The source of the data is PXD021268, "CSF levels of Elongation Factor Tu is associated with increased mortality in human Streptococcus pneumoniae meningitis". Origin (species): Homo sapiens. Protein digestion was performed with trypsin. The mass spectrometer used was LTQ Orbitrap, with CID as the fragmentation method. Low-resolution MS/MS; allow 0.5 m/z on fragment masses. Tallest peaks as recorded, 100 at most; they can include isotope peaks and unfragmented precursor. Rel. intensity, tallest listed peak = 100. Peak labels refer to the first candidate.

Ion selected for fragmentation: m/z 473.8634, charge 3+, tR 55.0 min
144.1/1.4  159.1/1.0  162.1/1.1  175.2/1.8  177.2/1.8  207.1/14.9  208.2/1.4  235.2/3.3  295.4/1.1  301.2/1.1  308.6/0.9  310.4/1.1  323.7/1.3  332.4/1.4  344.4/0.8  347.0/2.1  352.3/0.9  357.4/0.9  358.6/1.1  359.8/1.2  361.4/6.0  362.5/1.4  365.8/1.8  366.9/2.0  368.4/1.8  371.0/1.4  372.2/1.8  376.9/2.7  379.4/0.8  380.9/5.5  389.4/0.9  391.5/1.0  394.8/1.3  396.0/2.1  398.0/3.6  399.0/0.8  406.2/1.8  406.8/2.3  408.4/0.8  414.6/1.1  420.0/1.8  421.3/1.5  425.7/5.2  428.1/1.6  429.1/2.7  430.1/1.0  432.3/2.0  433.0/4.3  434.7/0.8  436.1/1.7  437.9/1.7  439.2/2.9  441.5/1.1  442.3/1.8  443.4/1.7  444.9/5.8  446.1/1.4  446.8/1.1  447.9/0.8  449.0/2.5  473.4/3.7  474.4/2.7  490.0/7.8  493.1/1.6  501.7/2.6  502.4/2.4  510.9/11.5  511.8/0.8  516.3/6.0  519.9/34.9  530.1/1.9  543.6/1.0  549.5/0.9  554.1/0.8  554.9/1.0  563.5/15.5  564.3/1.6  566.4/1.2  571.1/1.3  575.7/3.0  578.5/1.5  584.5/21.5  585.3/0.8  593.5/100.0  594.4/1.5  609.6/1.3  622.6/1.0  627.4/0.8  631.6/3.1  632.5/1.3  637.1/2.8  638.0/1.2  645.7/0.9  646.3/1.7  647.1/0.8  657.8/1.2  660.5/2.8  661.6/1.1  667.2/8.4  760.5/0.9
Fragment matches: 361.4 y2 +WR; 660.5 y4 +WL; 519.9 y7++ +PE[Cation:Ca]N; 593.5 y8++ +F; 667.2 y9++ +F; 235.2 b2 +SF; 380.9 b6++; 510.9 y7-H2O++; 584.5 y8-H2O++; 207.1 a2; 362.5 y2 13C; 661.6 y4 13C
Best hit: SFFPENWLWR + a calcium ion in place of two protons (+37.947 Da) (site open) - 0.90